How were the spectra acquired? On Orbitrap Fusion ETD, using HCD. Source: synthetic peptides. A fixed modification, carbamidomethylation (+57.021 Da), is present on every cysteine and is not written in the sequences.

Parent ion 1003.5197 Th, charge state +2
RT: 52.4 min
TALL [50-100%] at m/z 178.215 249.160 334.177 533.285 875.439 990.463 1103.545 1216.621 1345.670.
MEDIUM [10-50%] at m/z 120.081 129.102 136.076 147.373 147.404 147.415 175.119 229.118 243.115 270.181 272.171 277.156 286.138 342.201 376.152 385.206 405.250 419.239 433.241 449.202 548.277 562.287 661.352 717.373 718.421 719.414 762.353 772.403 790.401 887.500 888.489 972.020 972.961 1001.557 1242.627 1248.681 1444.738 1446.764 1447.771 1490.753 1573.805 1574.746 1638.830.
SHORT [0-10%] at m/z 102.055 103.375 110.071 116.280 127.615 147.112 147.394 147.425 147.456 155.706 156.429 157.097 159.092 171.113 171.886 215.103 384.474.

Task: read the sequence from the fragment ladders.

In neutral form, the 2+ precursor at m/z 1003.5197 has a mass of 2005.025 Da.

Here is the y series, read from the C-terminus and starting from water plus a proton (19.018):
y1 175.119: +156.101 = R
y2 272.171: +97.052 = P
y3 419.239: +147.068 = F
y4 533.285: +114.046 = N
y6 762.353: +229.068 = maybe D + N; order not shown
y7 875.439: +113.086 = L/I
y8 990.463: +115.024 = D
y9 1103.545: +113.082 = L/I
y10 1216.621: +113.076 = L/I
y11 1345.670: +129.049 = E
y12 1444.738: +99.068 = V
Subtracting the last y ion from MH+: 561.29 = a stretch of undetermined residues

b ladder, starting at 1.007 for a proton, read from the N-terminus:
b2 277.156: +276.149 = maybe L/I + Y; order not shown
b3 334.177: +57.021 = G
b4 433.241: +99.064 = V
b5 562.287: +129.046 = E
b6 661.352: +99.065 = V
b7 790.401: +129.049 = E

Sequence with mass gaps: [276.149]GVEVELLDL[229.068]NFPR. Leu and Ile weigh the same, so both are written L.

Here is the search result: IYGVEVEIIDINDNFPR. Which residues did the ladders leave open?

276.149 Da is IY, whose residues add up to 276.147.
229.068 Da is ND, whose residues add up to 229.070.
Whole peptide: calculated 2005.016 Da, measured 2005.025.

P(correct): 99%
Peak annotations:
102.055	imm E
120.081	imm F
129.102	internal GV-CO
136.076	imm Y
157.097	internal GV
175.119	y1
229.118	internal VE
249.160	a2
272.171	y2
277.156	b2
286.138	internal GVE
334.177	b3
342.201	internal VEI
385.206	internal GVEV
405.250	a4
419.239	y3
433.241	b4
449.202	internal YGVE
533.285	y4
562.287	b5
661.352	b6
762.353	y6
772.403	b7-H2O
790.401	b7
875.439	y7
990.463	y8
1103.545	y9
1216.621	y10
1345.670	y11
1444.738	y12
1573.805	y13